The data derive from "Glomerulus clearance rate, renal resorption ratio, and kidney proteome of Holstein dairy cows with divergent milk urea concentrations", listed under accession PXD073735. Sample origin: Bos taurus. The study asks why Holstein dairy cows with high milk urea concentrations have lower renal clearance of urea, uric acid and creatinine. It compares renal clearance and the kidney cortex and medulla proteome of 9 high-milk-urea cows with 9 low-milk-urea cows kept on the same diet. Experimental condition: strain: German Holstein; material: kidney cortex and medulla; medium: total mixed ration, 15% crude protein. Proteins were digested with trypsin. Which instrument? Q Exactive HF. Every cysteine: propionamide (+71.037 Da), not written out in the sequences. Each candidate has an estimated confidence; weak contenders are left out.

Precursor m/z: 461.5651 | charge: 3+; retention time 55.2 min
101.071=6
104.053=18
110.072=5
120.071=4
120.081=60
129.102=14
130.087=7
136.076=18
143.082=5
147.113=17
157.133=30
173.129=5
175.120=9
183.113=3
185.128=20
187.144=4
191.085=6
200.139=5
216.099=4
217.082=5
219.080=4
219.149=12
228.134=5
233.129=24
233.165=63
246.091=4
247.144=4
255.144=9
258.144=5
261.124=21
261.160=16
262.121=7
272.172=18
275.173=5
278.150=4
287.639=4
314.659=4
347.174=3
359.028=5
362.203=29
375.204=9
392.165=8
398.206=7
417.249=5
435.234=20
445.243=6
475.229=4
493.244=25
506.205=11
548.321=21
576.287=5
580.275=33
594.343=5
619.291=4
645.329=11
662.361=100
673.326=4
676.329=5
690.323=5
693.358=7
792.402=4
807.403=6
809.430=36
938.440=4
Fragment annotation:
- 101.071: imm(Q)
- 104.053: imm(M)
- 129.102: y_1-H2O
- 130.087: y_1-NH3
- 136.076: imm(Y)
- 147.113: y_1
- 157.133: a_2
- 185.128: b_2
- 258.144: y_2-NH3
- 275.173: y_2
- 362.203: y_3
- 392.165: internal PYM
- 417.249: a_4
- 445.243: b_4
- 475.229: y_4-H2O
- 493.244: y_4
- 506.205: internal PYMN
- 576.287: b_5
- 580.275: y_5
- 619.291: internal PYMNL
- 676.329: y_6-NH3
- 690.323: b_6
- 693.358: y_6
- 807.403: y_7
- 938.440: y_8
Putative IDs:
- LAPYMNLSMSQK (prob. 99%)
Monoisotopic mass: 1381.6734 Da
Intensity explained: 36%
Order taken from the database: L1-A2, P3-Y4
Apparently also in the isolation window: IFNLYPR [z=2] - y_1 175.120, b_2 261.160, y_2 272.172, b_3 375.204, y_3 435.234, y_4 548.321, y_5 662.361, y_6 809.430